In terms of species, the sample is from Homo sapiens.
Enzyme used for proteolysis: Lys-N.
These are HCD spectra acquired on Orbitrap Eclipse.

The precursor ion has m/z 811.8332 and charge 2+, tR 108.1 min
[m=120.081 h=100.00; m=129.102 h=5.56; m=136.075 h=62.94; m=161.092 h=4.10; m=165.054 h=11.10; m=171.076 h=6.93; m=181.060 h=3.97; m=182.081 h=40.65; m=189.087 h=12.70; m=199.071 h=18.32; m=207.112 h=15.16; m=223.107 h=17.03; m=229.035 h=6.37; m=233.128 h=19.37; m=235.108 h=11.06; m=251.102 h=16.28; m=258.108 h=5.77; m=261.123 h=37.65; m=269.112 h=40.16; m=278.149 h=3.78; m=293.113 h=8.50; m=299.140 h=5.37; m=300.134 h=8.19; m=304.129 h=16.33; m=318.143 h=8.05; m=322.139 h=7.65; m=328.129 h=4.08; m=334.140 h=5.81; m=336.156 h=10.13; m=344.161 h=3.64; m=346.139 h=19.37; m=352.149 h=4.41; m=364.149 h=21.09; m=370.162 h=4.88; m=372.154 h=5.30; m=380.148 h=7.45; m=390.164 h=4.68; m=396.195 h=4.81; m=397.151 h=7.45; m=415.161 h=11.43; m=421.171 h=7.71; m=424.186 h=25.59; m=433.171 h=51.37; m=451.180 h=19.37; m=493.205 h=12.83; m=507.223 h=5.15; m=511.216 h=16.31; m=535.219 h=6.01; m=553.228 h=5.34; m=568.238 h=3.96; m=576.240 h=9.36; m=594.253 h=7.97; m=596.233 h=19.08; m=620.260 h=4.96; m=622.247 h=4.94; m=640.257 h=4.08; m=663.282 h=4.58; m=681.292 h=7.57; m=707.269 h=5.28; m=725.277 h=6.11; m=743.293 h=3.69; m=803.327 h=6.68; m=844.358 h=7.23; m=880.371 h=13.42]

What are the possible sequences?
(ac)-SSFSYEPYYSTSY
ID confidence: 0.99

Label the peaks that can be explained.
  120.081 imm F
  136.075 imm Y
  182.081 y1
  189.087 a2
  199.071 b2-H2O
  207.112 internal SF-CO
  233.128 internal PY-CO
  235.108 internal SF
  251.102 y2-H2O
  261.123 internal PY
  269.112 y2
  293.113 internal YE
  304.129 internal SFS-H2O
  322.139 internal SFS
  336.156 a3
  346.139 b3-H2O
  352.149 y3-H2O
  364.149 b3
  370.162 y3
  372.154 internal YEP-H2O
  380.148 internal SYE
  390.164 internal YEP
  424.186 internal PYY
  433.171 b4-H2O
  451.180 b4
  511.216 internal PYYS
  553.228 internal YEPY
  596.233 b5-H2O
  620.260 y5
  725.277 b6-H2O
  743.293 b6
  803.327 precursor-NH3++
  880.371 y7